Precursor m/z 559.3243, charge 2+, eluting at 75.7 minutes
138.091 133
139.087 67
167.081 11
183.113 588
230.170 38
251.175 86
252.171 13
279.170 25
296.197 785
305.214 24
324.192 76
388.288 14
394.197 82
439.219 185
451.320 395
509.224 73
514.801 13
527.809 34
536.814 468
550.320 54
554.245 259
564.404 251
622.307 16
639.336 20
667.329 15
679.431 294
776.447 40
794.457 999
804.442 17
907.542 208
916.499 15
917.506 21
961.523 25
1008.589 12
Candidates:
- (ac)-APLDLDK(tmtpro) (likely, 70%)
- (ac)-APLDDLK(tmtpro) (unlikely, 20%)
Peak identities for the first candidate: 183.11 a(2)+; 296.20 a(3)+; 305.21 intact tag; 324.19 b(3)+; 439.22 b(4)+; 451.32 y(1)+; 550.32 precursor-H2O++; 639.34 a(6)+; 667.33 b(6)+; 679.43 y(3)+; 776.45 y(4)-H2O+; 794.46 y(4)+; 907.54 y(5)+

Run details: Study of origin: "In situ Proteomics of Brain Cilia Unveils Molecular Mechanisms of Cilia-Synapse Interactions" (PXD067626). Sample origin: Mus musculus. Sample conditions: extract: streptavidin-enriched biotinylated proteins; fraction: fraction 4. Proteins were digested with trypsin. Precursor fragmentation: HCD.